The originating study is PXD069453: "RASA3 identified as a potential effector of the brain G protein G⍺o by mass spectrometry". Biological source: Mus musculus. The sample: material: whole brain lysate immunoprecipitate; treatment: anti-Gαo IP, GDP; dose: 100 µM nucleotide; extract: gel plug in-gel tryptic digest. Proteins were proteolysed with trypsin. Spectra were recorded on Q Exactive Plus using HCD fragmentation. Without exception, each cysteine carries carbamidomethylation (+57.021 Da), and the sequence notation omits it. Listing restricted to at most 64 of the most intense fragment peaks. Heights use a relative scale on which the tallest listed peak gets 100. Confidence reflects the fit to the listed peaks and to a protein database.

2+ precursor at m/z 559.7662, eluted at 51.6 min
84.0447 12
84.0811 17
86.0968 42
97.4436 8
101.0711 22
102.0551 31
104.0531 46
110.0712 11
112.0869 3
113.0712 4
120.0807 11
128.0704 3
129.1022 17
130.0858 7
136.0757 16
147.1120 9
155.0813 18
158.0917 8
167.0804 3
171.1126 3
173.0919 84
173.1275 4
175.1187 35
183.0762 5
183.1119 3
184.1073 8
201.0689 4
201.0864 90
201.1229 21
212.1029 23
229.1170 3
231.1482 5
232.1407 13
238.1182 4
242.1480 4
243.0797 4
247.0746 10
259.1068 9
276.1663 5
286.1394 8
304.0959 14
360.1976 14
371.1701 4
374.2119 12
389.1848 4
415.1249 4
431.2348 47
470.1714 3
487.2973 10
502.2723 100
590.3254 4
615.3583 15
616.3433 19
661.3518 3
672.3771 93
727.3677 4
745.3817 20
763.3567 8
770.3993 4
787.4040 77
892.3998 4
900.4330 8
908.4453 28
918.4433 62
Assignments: 502.2723 y5 | 672.3771 y7 | 201.0864 b2 | 173.0919 a2 | 787.4040 y8 | 918.4433 y9 | 431.2348 y4 | 104.0531 imm. M | 86.0968 imm. L/I | 175.1187 y1 | 102.0551 imm. E | 101.0711 imm. Q | 615.3583 y6 | 360.1976 y3 | 304.0959 int(MN[Deamidated]G) | 232.1407 y2 | 84.0447 imm. E-H2O | 247.0746 int(MN[Deamidated]) | 158.0917 y1-NH3 | 286.1394 int(N[Deamidated]GL) | 183.0762 b2-H2O | 242.1480 int(GLA) | 112.0869 imm. R-NH3 | 171.1126 int(GL)
Sequence: AEMN[Deamidated]GLAAQGR (prob. 0.99)
Calculated monoisotopic mass: 1117.5186 Da | Bond coverage: 9 of 10 | Neutral mass: 1117.518 Da | Residues whose order the peaks leave open: A1-E2